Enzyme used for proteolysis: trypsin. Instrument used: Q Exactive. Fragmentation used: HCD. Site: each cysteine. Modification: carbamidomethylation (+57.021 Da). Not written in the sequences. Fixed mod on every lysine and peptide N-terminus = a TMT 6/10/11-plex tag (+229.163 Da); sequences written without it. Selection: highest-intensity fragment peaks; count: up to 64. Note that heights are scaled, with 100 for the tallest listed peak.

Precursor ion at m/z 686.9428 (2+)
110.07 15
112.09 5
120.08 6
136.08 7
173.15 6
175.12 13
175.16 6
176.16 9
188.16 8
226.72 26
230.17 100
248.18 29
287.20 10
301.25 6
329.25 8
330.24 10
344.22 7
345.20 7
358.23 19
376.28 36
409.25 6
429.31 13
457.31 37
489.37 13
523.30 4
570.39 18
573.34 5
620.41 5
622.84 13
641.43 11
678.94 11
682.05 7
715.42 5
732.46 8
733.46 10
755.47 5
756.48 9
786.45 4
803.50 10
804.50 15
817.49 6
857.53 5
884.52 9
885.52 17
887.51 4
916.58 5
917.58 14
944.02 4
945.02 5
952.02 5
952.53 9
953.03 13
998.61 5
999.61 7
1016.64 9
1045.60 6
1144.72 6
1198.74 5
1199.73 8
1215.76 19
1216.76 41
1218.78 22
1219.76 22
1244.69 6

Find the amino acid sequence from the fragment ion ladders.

The uncharged mass of the precursor at m/z 686.9428 (2+) is 1371.871 Da.

In the y series, reading runs from the C-terminus and begins at water plus a proton (19.018):
y1 376.28: +357.26 = K(+229.16)
y2 489.37: +113.09 = L/I
y4 732.46: +243.09 = possibly D + Q, or E + N, or G + W
y5 803.50: +71.04 = A
y6 916.58: +113.08 = L/I
MH+ minus the last y ion: 456.30 = possibly A + R, or L/I + N, or Q + V, after taking off the terminal +229.16

b ions: N-terminus first, starting mass one proton (1.007):
b1 287.20: +286.19 = G with the terminal +229.16
b2 358.23: +71.03 = A
b3 457.31: +99.08 = V
b4 570.39: +113.08 = L/I
b5 641.43: +71.04 = A
b6 755.47: +114.04 = N
b7 884.52: +129.05 = E
How far from the last b ion to MH+ minus water? 470.35 = possibly K(+229.16) + L/I

Peptide: GAVLANELK | calculated mass: 1371.849 Da. Caveat: nothing in these steps tells L from I.

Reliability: high, 99%
Annotated peaks:
| m/z | ion |
|---|---|
| 376.28 | y1 |
| 489.37 | y2 |
| 732.46 | y4 |
| 803.50 | y5 |
| 916.58 | y6 |
| 287.20 | b1 |
| 358.23 | b2 |
| 457.31 | b3 |
| 570.39 | b4 |
| 641.43 | b5 |
| 755.47 | b6 |
| 884.52 | b7 |
| 330.24 | a2 |
| 429.31 | a3 |
| 230.17 | intact tag |